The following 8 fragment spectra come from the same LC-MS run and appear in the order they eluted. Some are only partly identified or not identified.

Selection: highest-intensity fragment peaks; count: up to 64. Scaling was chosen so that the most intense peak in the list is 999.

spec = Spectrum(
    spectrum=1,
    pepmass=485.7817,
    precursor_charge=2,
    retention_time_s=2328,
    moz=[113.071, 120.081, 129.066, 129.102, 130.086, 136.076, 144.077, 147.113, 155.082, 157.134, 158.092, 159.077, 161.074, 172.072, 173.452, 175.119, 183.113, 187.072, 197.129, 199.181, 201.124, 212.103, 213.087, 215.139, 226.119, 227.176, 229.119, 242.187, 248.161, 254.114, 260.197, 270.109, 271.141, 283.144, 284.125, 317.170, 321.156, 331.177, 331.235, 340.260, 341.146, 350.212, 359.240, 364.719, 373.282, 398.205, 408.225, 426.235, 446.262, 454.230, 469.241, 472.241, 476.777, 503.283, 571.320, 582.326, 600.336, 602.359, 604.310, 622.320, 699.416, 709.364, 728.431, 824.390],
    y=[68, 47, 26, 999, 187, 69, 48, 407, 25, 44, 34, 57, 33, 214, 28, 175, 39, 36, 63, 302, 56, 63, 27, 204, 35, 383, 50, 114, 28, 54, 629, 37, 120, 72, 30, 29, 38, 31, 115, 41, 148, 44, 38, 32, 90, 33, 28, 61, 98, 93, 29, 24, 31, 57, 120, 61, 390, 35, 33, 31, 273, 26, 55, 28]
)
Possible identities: {"NEPKELLK": 0.65}
Ion assignments:
y1 147.113
y2 260.197
y3 373.282
b3 341.146
b4 469.241
y1-H2O 129.102
y1-NH3 130.086
y2-H2O 242.187
b4-H2O²⁺ 226.119
precursor-H2O²⁺ 476.777

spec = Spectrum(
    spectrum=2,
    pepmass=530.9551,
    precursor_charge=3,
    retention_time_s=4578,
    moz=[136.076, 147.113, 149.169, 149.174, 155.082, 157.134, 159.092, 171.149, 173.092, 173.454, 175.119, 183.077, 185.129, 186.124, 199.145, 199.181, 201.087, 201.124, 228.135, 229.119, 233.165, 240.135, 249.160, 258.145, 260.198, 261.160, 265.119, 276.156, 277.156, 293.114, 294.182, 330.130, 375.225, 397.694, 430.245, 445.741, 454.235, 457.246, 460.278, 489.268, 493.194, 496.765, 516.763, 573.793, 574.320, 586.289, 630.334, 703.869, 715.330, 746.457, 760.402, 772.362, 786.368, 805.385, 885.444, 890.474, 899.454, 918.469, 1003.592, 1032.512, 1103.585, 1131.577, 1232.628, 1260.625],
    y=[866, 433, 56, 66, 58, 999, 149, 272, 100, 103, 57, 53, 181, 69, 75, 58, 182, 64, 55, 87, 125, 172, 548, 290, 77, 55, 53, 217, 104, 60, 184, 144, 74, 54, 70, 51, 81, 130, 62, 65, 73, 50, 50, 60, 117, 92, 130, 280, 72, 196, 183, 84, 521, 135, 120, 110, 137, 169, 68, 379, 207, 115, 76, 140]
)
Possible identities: {"AIFLDRDGTINVEK": 0.99}
Modified residues: none | Monoisotopic mass: 1589.8413 Da | Bond coverage: 7 of 13
Ion assignments:
y1 147.113
y2 276.156
y3 375.225
y4 489.268
y10²⁺ 573.793
y11²⁺ 630.334
y12²⁺ 703.869
b2 185.129
y2-H2O 258.145
a2 157.134

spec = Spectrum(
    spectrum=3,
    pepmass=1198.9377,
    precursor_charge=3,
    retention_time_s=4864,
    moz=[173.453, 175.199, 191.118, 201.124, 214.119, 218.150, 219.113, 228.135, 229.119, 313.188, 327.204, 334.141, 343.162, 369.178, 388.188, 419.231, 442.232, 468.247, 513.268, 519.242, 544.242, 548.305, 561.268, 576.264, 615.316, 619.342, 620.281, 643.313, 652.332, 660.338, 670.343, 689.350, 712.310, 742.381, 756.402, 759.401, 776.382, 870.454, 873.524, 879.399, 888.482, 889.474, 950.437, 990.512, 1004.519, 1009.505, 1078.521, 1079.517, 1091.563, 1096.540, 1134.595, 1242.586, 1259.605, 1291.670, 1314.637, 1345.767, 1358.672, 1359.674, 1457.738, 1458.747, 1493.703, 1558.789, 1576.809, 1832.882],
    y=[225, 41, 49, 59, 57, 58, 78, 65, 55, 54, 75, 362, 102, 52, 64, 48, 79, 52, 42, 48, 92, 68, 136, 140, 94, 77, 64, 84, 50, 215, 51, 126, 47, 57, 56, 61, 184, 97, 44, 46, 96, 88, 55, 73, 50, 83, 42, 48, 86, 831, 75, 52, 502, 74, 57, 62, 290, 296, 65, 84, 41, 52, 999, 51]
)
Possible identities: not identified

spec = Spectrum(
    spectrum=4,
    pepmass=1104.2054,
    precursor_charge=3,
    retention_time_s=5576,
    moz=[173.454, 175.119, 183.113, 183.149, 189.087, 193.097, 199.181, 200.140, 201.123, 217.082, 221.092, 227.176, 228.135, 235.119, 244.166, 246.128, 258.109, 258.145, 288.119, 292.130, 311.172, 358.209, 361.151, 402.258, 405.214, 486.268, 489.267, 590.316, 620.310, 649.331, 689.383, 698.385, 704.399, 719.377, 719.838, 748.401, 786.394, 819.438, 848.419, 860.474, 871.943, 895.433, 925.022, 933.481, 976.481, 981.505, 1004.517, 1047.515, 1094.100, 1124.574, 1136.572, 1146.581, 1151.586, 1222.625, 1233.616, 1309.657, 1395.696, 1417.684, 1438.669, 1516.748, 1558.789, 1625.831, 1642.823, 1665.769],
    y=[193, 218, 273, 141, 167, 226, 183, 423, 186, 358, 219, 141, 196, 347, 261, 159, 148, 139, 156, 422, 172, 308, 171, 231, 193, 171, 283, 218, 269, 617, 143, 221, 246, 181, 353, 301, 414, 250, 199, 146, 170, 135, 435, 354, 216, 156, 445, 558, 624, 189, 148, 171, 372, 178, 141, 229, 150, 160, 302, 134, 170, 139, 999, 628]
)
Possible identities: unknown

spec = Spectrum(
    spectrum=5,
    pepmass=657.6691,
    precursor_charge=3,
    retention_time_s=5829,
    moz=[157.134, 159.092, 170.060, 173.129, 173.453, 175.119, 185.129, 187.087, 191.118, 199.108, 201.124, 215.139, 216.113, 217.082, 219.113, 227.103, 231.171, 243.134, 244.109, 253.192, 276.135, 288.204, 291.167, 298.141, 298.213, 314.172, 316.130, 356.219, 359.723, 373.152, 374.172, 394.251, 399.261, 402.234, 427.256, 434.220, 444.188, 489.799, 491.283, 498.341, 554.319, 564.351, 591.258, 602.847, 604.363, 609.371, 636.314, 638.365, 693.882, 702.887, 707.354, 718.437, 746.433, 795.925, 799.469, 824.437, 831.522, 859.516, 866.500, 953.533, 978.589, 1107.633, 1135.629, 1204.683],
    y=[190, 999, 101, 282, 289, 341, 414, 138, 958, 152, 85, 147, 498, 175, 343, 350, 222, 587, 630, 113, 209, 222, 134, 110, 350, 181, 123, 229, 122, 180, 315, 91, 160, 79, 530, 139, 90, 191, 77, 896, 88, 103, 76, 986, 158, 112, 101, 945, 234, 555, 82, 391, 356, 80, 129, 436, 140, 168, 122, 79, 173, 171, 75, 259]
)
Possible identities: no confident match

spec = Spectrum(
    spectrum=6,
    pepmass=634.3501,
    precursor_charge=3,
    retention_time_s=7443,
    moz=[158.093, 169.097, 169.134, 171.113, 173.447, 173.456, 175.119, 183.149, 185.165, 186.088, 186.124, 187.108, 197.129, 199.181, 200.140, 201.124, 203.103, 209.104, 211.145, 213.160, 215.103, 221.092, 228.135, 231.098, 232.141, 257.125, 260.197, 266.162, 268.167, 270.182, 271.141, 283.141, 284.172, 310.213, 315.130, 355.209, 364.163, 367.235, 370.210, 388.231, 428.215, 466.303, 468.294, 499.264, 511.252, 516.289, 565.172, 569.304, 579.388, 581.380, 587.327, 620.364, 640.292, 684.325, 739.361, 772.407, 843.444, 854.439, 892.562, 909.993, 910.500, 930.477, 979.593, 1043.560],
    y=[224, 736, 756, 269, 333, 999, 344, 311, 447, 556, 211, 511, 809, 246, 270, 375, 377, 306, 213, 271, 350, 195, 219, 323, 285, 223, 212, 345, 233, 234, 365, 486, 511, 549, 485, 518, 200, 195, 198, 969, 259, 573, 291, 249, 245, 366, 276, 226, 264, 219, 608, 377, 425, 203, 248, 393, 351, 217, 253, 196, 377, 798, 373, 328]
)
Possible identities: unknown

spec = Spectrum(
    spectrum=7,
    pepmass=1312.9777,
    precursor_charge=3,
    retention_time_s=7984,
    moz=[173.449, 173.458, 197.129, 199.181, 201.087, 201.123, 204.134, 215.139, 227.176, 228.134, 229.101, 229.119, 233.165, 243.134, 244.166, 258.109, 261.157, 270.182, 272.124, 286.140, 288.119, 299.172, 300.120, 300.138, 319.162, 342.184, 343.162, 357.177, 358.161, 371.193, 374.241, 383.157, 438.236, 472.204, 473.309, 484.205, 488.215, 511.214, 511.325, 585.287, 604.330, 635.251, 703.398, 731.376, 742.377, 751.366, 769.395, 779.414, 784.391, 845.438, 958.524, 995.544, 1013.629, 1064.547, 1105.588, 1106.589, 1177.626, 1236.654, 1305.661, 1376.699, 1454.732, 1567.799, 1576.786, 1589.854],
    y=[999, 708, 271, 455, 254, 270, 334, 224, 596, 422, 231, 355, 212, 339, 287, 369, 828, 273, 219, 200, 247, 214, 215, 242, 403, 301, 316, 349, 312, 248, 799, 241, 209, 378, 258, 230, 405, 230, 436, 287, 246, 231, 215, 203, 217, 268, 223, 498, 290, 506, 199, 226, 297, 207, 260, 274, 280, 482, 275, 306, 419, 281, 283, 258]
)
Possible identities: {"QELDGSIVKEDILDEETGEFIAEAEAFINEEVINK": 0.90}
Modified residues: none | Monoisotopic mass: 3935.9052 Da | Bond coverage: 11 of 34
Ion assignments:
y2 261.157
y3 374.241
y4 473.309
y7 845.438
y8 958.524
y9 1105.588
y11 1305.661
y12 1376.699
y14 1576.786
b2 258.109
b3 371.193
b14-H2O²⁺ 769.395
internal AEA 272.124
internal LDG 286.140
internal ETG 288.119
internal INE 357.177
internal ELD 358.161
internal NEEV 472.204
y9 M+1 1106.589

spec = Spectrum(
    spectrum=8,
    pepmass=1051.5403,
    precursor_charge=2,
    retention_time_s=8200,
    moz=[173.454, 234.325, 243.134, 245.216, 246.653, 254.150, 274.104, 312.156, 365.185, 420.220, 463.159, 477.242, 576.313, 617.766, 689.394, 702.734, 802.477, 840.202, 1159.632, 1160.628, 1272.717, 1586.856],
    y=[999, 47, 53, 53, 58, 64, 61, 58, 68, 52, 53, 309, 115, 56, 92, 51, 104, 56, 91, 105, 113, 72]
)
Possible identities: no confident match

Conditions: The sample was prepared from Fusobacterium nucleatum subsp. nucleatum ATCC 23726. Conditions of this sample: strain: ATCC 23726; material: cells; genome: NZ_CP028109.1. Peptides were generated by digestion with trypsin. Which instrument and fragmentation? Orbitrap Fusion and HCD.